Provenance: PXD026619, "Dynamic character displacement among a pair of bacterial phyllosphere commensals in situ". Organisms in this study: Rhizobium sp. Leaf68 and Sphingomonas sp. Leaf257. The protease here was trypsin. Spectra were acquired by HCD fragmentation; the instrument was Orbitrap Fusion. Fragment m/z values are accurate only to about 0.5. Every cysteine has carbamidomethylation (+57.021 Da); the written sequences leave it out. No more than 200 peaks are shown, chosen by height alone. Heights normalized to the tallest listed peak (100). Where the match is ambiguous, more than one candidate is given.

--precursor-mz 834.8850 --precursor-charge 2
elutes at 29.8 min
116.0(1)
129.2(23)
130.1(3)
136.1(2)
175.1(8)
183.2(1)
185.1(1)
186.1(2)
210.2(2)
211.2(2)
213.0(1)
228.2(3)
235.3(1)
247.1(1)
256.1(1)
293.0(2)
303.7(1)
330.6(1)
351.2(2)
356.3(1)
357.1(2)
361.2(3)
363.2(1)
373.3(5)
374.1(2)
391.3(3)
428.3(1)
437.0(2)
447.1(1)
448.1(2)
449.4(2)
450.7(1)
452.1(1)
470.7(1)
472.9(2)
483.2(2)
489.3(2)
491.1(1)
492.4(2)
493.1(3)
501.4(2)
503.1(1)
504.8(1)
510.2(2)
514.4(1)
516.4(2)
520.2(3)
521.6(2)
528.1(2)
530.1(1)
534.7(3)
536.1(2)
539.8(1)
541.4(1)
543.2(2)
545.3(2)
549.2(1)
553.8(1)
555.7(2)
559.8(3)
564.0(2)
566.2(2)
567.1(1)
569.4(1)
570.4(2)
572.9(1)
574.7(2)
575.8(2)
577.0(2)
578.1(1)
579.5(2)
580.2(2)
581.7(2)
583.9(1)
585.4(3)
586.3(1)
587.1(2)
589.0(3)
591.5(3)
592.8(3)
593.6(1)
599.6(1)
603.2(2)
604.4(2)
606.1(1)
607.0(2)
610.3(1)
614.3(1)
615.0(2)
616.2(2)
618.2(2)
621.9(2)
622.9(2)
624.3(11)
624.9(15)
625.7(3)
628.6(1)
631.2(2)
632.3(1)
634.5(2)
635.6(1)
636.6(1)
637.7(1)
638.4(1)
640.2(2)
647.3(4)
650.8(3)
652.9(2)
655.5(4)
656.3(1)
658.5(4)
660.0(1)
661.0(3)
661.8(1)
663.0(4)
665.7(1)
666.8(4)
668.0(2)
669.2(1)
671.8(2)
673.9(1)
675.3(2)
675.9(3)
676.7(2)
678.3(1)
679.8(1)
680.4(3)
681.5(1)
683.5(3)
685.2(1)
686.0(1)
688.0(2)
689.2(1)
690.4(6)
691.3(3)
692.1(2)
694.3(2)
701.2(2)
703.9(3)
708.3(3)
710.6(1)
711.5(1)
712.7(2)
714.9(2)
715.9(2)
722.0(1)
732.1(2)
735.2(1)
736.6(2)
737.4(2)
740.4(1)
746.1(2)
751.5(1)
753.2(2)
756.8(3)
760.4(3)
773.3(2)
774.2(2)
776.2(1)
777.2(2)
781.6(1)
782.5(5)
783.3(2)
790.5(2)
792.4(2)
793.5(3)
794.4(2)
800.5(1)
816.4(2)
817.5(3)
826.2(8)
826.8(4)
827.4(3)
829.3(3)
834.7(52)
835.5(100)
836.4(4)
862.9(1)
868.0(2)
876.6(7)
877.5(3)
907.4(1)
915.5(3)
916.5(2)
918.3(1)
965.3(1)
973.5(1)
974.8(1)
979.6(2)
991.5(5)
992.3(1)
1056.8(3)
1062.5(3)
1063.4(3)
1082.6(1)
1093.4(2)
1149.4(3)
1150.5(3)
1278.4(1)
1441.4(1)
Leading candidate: KVYEGTDWSNQADR
Match confidence: firm, 99%
Precursor error: +0.9 ppm
Matched intensity: 13%
From protein: fructose-bisphosphate aldolase (HKX05_02165, A0A7Y7QRZ7)
Location: 217-230
Observed mass: 1667.755 Da
Labelled peaks:
- imm Y, 136.1
- y1, 175.1
- b2-H2O, 210.2
- b2, 228.2
- y3, 361.2
- a3, 363.2
- b3-H2O, 373.3
- b3, 391.3
- y4, 489.3
- b4, 520.2
- y5, 603.2
- b6, 678.3
- y6, 690.4
- y6 isotope, 691.3
- b7, 793.5
- p-H2O++, 826.2
- y7, 876.6
- y7 isotope, 877.5
- y8-H2O, 973.5
- y8, 991.5
- y8 isotope, 992.3
- y10, 1149.4